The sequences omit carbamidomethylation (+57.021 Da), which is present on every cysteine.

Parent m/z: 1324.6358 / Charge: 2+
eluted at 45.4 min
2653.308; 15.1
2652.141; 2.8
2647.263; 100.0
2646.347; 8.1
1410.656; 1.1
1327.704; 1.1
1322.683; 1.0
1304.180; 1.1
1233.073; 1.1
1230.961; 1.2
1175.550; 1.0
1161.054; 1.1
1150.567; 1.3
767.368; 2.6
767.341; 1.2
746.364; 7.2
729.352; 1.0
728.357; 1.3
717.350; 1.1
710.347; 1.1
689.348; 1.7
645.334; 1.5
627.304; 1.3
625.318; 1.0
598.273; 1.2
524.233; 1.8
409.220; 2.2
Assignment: IGGTASGTTPAYGMIDFIQGSVN(deam)YAR
Assignment confidence: 55%
Competing matches: anything else (confidence 45%)
Peak labels:
ion	m/z
b9	746.36
y7	767.37
y3	409.22
b8-H2O	627.30
b9-H2O	728.36
y6	710.35

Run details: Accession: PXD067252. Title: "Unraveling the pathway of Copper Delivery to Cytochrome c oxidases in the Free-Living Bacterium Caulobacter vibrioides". Origin (species): Caulobacter vibrioides NA1000. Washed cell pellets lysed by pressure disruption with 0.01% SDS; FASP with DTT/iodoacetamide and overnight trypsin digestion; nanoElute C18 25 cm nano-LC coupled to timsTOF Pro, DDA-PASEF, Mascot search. Conditions of this sample: strain: NA1000; material: whole cells. The digesting enzyme was trypsin. Data were collected on timsTOF Pro.